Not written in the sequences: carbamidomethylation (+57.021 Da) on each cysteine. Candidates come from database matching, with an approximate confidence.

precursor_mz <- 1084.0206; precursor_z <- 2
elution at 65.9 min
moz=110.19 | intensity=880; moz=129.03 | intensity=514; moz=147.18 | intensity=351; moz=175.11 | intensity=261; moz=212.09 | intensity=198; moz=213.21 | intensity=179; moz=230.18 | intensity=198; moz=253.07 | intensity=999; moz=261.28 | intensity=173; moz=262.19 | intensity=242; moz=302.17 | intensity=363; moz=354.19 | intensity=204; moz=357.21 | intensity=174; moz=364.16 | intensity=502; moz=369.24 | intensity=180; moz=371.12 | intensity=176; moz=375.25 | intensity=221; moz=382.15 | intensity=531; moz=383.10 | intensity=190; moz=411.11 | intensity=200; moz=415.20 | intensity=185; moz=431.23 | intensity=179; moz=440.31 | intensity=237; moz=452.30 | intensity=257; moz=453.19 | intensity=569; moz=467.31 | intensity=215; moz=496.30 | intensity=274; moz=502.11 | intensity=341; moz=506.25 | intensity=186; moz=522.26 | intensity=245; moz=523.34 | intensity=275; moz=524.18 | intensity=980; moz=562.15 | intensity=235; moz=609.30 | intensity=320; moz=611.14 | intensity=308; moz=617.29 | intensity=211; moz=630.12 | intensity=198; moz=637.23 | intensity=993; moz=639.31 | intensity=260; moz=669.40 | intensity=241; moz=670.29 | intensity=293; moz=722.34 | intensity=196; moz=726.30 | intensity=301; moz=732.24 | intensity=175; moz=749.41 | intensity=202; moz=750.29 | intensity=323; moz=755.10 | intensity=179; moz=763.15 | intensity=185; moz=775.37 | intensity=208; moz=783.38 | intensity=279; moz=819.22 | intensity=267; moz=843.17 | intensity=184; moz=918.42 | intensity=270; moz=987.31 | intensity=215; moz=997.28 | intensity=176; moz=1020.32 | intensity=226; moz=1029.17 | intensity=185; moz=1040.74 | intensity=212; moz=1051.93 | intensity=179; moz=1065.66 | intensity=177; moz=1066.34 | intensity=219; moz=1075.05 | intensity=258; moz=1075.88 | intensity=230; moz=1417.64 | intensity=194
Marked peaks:
147.18: y1 +K
502.11: y4 +LEL
639.31: y5 +H
726.30: y6 +S
987.31: y8 +TC
1417.64: y12
253.07: b2 +HD
382.15: b3 +E
453.19: b4 +A
524.18: b5 +A
637.23: b6 +I
750.29: b7 +L
1065.66: b10 +SVE
129.03: y1-18
371.12: y3-18
364.16: b3-18
506.25: b5-18
732.24: b7-18
819.22: b8-18
918.42: b9-18
354.19: a3
496.30: a5
609.30: a6
722.34: a7
1075.05: p-18^2
383.10: b3+i
Top hit: HDEAAILSVEDTCSHLELK - 99%
Theoretical neutral mass: 2166.0263 Da; Error: +0.2 ppm; Explained intensity: 52%; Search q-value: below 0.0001; Precursor neutral mass: 2166.027 Da; Residues the ladder does not order: H1-D2, S8-E10, T12-C13, L16-L18

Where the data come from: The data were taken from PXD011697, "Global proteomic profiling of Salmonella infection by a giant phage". The sample derives from Salmonella phage SPN3US. Sample details: material: cells; medium: M9CA medium with glucose. The proteins were cleaved with trypsin. Mass spectrometer: Orbitrap Fusion Lumos. Fragment m/z values are accurate only to about 0.5.